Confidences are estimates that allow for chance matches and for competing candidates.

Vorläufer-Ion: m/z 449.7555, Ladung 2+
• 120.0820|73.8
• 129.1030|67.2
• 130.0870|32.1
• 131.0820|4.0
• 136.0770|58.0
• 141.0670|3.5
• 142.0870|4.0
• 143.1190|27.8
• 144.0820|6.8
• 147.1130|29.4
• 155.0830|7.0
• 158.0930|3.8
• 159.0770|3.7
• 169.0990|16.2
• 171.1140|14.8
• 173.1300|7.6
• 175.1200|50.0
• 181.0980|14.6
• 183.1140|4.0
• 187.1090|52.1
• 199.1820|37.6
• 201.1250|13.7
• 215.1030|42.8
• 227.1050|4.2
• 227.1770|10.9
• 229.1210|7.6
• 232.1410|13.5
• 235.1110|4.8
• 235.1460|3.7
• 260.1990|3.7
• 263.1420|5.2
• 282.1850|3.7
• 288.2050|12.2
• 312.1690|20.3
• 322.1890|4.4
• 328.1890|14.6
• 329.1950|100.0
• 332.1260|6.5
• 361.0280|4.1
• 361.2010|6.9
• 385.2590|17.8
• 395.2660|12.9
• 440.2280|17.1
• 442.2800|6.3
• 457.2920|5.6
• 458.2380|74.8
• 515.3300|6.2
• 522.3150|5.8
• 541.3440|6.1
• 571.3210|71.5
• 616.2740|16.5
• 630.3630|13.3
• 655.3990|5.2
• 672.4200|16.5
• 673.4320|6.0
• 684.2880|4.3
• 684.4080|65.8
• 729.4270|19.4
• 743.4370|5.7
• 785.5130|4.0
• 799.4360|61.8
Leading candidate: VDLIEPGR
Certainty: confident, 99%
Modifications: none
Elemental formula: C39H67N11O13
Calculated mass: 897.4920 Da
Matched intensity: 54%
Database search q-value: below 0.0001
Observed mass: 897.496 Da
Order not shown by the fragments: none
Fragment annotation: 329.1950 is y3, 458.2380 is y4, 571.3210 is y5, 684.4080 is y6, 799.4360 is y7, 187.1090 is a2, 175.1200 is y1, 215.1030 is b2, 199.1820 is LI-CO internal, 312.1690 is y3-NH3, 440.2280 is y4-H2O, 328.1890 is b3, 201.1250 is DL-CO internal, 232.1410 is y2, 227.1770 is LI internal, 229.1210 is DL internal, 155.0830 is PG internal, 227.1050 is EP internal, 158.0930 is y1-NH3

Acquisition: The sample is from Arabidopsis thaliana. The proteins were cleaved with trypsin. Instrument of acquisition: Q Exactive.